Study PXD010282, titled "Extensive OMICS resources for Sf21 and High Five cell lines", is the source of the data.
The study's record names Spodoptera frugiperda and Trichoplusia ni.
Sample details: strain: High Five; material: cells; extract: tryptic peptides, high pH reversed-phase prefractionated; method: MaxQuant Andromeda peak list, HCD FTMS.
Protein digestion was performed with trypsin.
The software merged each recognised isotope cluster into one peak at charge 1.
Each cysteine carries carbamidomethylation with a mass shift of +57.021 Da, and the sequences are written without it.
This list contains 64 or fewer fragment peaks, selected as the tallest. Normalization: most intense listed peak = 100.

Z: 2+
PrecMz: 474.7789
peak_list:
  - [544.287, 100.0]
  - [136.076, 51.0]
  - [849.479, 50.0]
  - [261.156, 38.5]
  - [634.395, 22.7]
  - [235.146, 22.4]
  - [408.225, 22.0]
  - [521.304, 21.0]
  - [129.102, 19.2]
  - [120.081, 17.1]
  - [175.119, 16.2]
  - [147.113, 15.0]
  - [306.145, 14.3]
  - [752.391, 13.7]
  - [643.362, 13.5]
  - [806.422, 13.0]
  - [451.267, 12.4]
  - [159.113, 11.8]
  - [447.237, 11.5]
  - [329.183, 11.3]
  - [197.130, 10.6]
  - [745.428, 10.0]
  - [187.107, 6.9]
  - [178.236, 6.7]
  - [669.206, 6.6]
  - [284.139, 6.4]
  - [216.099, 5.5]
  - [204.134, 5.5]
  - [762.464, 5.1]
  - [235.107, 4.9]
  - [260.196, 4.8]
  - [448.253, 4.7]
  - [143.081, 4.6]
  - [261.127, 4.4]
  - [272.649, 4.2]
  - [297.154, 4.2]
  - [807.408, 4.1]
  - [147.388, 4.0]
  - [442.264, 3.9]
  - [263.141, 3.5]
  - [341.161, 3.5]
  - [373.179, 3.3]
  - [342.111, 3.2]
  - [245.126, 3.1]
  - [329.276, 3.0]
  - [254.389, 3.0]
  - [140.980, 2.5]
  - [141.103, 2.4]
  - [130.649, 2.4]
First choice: VSQLLFNK (very high, 99%)
Modified residues: none; Theoretical neutral mass: 947.5440 Da; Intensity explained: 41%; Cleavages seen: 7 of 7; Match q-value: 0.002; Precursor neutral mass: 947.543 Da
Assigned peaks:
imm(F): 120.081
y1-18: 129.102
y1: 147.113
a2: 159.113
b2: 187.107
y2: 261.156
b3-18: 297.154
internal SQL: 329.183
y3: 408.225
internal SQLL: 442.264
y4: 521.304
y5: 634.395
y6-17: 745.428
y6: 762.464
y7: 849.479